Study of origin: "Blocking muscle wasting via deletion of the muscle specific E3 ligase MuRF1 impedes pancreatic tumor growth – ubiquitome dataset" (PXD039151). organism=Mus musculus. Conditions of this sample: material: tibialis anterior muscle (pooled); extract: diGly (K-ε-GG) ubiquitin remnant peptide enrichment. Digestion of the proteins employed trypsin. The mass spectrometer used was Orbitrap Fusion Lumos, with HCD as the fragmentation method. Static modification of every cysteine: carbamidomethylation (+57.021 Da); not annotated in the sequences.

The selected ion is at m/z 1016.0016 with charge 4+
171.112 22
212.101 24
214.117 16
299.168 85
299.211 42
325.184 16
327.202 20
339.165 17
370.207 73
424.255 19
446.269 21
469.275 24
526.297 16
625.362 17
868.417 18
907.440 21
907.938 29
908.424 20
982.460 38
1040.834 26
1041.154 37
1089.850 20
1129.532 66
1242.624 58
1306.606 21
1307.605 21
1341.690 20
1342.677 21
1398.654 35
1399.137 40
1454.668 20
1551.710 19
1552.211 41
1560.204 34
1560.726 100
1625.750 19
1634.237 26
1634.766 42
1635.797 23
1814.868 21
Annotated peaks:
| m/z | ion |
|---|---|
| 446.269 | y4 |
| 868.417 | y8 |
| 982.460 | y9 |
| 1129.532 | y10 |
| 1242.624 | y11 |
| 1341.690 | y12 |
| 907.440 | y16 2+ |
| 1454.668 | y25 2+ |
| 1560.204 | y27 2+ |
| 171.112 | b2 |
| 299.168 | b3 |
| 370.207 | b4 |
| 469.275 | b5 |
| 526.297 | b6 |
| 625.362 | b7 |
| 1551.710 | y27-NH3 2+ |
| 212.101 | int PN |
| 214.117 | int VN |
| 325.184 | int PNL |
| 327.202 | int LVN |
| 907.938 | y16 2+ 13C |
| 1552.211 | y27-NH3 2+ 13C |
What it could be:
* GLQAVGVGIFPNLGLVNHDCWPNCTVIFNNGNHEAVK [0.90]
Modified residues: only the fixed ones | Chemical formula: C180H274N52O52S2 | Mass error: -1.6 ppm | Explained intensity: 56% | Backbone bonds with an ion: 15 of 36 | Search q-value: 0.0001 | Precursor neutral mass: 4059.977 Da | Residues the ladder does not order: G1-L2, G8-F10, P11-N12, L13-W21, P22-T25, N30-H33, E34-K37